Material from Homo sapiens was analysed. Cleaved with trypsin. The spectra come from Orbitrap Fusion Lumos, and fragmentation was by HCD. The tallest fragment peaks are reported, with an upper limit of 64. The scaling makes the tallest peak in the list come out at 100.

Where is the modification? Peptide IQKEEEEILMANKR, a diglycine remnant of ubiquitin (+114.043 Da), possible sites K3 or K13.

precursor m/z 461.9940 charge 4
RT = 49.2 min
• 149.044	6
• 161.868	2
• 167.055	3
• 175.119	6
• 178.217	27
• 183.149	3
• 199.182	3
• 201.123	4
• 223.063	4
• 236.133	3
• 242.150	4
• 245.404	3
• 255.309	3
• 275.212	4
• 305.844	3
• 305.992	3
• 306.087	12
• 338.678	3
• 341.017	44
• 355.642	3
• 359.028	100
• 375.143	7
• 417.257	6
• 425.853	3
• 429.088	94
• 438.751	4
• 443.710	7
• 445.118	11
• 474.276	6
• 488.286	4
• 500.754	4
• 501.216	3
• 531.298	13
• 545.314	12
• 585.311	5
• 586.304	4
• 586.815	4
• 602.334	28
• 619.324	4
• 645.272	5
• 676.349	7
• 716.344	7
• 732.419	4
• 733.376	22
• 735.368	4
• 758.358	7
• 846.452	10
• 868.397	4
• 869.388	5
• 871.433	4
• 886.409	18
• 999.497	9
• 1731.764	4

Assigned site K13: IQKEEEEILMANK[GG]R. The site that agrees with y4 at 602.334, y5 at 733.376 and b7 at 886.409 is K13 and not K3.

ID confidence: very high, 99%
Assigned peaks: y1 +R 175.12, y2 +K[GG] 417.26, y3 +N 531.30, y4 +A 602.33, y5 +M 733.38, y6 +L 846.45, b2 +IQ 242.15, b7 886.41, b7++ 443.71, b8 +I 999.50, y4-NH3 585.31, y5-NH3 716.34, b7-H2O 868.40, b7-NH3 869.39, internal EEEI 501.22